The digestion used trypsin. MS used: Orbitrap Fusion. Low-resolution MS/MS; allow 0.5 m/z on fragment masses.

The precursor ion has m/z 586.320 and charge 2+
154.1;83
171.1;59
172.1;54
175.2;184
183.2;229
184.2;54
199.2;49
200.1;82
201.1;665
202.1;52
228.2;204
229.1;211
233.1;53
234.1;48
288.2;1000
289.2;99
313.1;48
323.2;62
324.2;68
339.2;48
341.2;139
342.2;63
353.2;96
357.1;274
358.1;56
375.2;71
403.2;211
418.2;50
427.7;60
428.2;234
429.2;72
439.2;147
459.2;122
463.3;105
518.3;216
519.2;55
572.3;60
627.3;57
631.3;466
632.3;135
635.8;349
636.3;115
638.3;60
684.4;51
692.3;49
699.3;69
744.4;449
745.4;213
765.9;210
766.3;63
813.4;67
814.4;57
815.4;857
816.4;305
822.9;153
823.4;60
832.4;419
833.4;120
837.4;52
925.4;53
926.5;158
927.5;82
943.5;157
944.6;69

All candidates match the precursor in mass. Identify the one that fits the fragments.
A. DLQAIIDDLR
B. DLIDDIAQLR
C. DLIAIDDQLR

Chosen: A (DLQAIIDDLR). Per candidate, the matched b and y ions number 11 for A, 7 for B and 5 for C.

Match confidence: near certain
Peak annotations:
* 175.2 = y1
* 288.2 = y2
* 403.2 = y3
* 518.3 = y4
* 631.3 = y5
* 744.4 = y6
* 815.4 = y7
* 943.5 = y8
* 229.1 = b2
* 357.1 = b3
* 428.2 = b4
* 925.4 = y8-H2O
* 926.5 = y8-NH3
* 463.3 = y8-H2O^2
* 339.2 = b3-H2O
* 636.3 = b6-H2O
* 201.1 = a2
* 358.1 = b3 isotope
* 429.2 = b4 isotope
* 519.2 = y4 isotope
* 632.3 = y5 isotope
* 745.4 = y6 isotope
* 816.4 = y7 isotope
* 927.5 = y8-NH3 isotope
* 944.6 = y8 isotope